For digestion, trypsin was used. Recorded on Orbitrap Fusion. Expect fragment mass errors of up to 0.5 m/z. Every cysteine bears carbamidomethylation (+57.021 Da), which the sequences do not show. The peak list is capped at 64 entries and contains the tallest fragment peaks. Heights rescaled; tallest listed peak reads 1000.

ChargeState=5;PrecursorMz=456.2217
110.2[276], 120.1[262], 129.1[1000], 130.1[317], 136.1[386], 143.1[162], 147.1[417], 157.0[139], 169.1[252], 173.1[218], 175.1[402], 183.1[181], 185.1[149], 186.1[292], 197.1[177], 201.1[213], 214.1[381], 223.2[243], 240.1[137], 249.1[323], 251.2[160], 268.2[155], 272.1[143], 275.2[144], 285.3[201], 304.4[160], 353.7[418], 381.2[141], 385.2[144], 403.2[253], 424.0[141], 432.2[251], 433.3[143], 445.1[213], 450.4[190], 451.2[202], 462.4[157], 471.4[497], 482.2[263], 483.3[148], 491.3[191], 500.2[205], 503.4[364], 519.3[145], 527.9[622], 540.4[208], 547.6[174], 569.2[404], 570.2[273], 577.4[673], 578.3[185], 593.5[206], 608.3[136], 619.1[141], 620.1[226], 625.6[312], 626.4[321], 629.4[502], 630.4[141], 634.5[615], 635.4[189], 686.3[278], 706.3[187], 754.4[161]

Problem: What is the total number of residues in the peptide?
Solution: 19 residues in total.

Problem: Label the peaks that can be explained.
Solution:
imm H	110.2
imm Y	136.1
y1-H2O	157.0
a2	173.1
y1	175.1
b2-H2O	183.1
b2	201.1
y5²⁺	353.7
b4-H2O	385.2
b4	403.2
y3	432.2
b5-H2O	482.2
b5	500.2
y11³⁺	503.4
y4	569.2
y15³⁺	625.6
y9²⁺	629.4
y5	706.3
y11²⁺	754.4

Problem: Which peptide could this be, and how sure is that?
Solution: LSSDPAAQHIYICDHHKER, 99%

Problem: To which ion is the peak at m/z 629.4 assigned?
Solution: The peak at m/z 629.4 is assigned to y9²⁺, which represents the last 9 residues (YICDHHKER), charge 2+.

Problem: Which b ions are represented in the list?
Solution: b2, b4 and b5.

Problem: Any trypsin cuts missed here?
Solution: 1, located after K17.